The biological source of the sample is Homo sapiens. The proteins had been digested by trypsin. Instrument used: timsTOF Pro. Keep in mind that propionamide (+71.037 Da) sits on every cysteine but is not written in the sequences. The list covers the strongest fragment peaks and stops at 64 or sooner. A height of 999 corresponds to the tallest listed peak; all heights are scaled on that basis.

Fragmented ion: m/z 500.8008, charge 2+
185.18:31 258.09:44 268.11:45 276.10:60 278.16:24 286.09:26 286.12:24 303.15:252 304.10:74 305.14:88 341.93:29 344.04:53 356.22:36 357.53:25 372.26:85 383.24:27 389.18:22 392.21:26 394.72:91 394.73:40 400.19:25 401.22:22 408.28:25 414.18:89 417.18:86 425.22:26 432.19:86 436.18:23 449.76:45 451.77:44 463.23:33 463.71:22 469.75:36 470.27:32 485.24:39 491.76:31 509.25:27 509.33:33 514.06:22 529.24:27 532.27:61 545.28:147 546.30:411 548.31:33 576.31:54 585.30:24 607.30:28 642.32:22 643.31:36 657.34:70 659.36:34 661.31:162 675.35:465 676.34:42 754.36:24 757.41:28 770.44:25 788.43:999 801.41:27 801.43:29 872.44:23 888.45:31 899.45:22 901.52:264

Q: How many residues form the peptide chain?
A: Length: 8 residues.

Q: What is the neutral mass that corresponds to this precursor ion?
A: Take the m/z, subtract 1.00728, multiply what remains by 2, and you get 999.587 Da.

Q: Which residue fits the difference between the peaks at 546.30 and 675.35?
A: Between the peaks lies a gap of 129.05, matching glutamate (E), for which the residue mass is 129.04.

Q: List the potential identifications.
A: VIIECKPK
ID confidence: 99%

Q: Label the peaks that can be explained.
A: internal CK at 303.15; internal IIE at 356.22; y3 at 372.26; y6^2 at 394.72; internal IEC at 417.18; internal ECK at 432.19; internal ECKP at 529.24; internal IECK at 545.28; y4 at 546.30; y5-18 at 657.34; y5 at 675.35; y6 at 788.43; y7 at 901.52

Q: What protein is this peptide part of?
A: Contactin-1 (CNTN1, Q12860), residues 432 to 439.

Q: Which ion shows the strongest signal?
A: m/z 788.43 = y6; the last 6 residues (IECKPK), charge 1+.

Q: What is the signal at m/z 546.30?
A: m/z 546.30 is identified as y4, representing the last 4 residues (CKPK), charge 1+.

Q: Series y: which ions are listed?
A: y3, y4, y5, y6 and y7.